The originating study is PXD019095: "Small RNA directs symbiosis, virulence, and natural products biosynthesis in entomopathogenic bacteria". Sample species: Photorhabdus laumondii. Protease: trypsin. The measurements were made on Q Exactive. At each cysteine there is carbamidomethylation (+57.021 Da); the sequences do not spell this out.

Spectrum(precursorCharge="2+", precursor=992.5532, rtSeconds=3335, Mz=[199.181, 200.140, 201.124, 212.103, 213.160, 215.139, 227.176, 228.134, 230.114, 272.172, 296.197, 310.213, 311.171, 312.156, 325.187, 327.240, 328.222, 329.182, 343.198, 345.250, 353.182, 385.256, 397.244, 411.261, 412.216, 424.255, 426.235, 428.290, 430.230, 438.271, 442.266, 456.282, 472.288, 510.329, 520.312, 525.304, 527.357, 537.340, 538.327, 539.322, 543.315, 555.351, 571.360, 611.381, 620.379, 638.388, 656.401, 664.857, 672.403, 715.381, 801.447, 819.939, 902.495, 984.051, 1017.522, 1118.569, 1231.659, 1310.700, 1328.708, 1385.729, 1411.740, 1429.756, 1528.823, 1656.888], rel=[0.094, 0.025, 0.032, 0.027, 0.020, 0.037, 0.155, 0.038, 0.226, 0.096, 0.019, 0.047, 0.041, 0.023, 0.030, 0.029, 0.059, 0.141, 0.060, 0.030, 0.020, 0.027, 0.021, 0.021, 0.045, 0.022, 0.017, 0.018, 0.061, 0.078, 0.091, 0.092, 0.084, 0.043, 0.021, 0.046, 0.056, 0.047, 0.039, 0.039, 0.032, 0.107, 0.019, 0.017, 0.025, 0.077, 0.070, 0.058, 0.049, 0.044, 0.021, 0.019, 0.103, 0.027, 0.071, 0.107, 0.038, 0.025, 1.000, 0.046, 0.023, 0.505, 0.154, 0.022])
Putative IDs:
#1 LLTQVTPLTDTETVSLPR | confident, 99%
PTMs: none
Molecular formula: C87H150N22O30
Calculated mass: 1983.0888 Da
Precursor error: +1.5 ppm
Share of listed intensity explained: 89%
Organism: Photorhabdus laumondii
Neutral mass: 1983.092 Da
Marked peaks:
y2 272.172
y3 385.256
y4 472.288
y5 571.360
y6 672.403
y7 801.447
y8 902.495
y9 1017.522
y10 1118.569
y11 1231.659
y12 1328.708
y12++ 664.857
y13 1429.756
y13++ 715.381
y14 1528.823
y15 1656.888
b2 227.176
b3 328.222
b4 456.282
b5 555.351
b6 656.401
y12-H2O 1310.700
y13-H2O 1411.740
y15-H2O++ 819.939
b3-H2O 310.213
b4-H2O 438.271
b5-H2O 537.340
b5-NH3 538.327
b6-H2O 638.388
a2 199.181
a4 428.290
a5 527.357
internal-QV-CO 200.140
internal-VT 201.124
internal-TQ-H2O 212.103
internal-LT 215.139
internal-QV 228.134
internal-TQ 230.114
internal-TQV-H2O 311.171
internal-LTQ-H2O 325.187
internal-TQV 329.182
internal-LTQ 343.198
internal-VSLP 397.244
internal-VTPL 411.261
internal-QVTP 426.235
internal-TQVT 430.230
internal-LTQV 442.266